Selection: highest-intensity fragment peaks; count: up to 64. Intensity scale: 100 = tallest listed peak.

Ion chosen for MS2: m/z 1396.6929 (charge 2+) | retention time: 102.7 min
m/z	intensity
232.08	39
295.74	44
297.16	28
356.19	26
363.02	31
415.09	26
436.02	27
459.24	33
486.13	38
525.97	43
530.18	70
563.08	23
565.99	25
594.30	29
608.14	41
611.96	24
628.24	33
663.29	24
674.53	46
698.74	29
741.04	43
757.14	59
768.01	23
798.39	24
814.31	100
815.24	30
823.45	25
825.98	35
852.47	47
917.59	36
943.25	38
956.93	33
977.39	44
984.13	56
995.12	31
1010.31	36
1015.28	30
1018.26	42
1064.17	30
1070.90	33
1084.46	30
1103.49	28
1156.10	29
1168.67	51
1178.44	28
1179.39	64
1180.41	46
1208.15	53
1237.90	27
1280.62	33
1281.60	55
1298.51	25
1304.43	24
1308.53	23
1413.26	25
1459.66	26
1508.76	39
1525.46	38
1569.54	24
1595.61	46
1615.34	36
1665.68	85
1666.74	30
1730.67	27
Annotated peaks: y(2)+ at 232.08 | y(4)+ at 459.24 | y(5)+ at 530.18 | b(6)+ at 628.24 | b(7)+ at 757.14 | y(8)+ at 814.31 | y(8)+ iso1 at 815.24 | y(9)+ at 977.39 | y(11)+ at 1179.39 | y(11)+ iso1 at 1180.41 | y(12)+ at 1280.62 | y(16)+ at 1665.68 | y(16)+ iso1 at 1666.74
Putative peptide: SVTNPEELGSLASQVTSDYGNLAVQGR
Est. probability: 90%
Runners-up: none found
PTMs: none | Chemical formula: C117H190N34O45 | Calculated monoisotopic mass: 2791.3624 Da | Precursor mass error: +3.2 ppm | Share of listed intensity explained: 28% | Bonds covered: 10 of 26 | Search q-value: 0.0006

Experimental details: The sample analysed here came from Xenopus laevis. Experimental condition: material: egg extract; extract: biotinylated H3.3 N-terminal tail peptide pull-down, streptavidin beads. The peptides come from proteins digested with trypsin. The instrument was Orbitrap Fusion, and the fragmentation method was HCD. Fragments were measured at unit resolution, so match them within 0.5 m/z.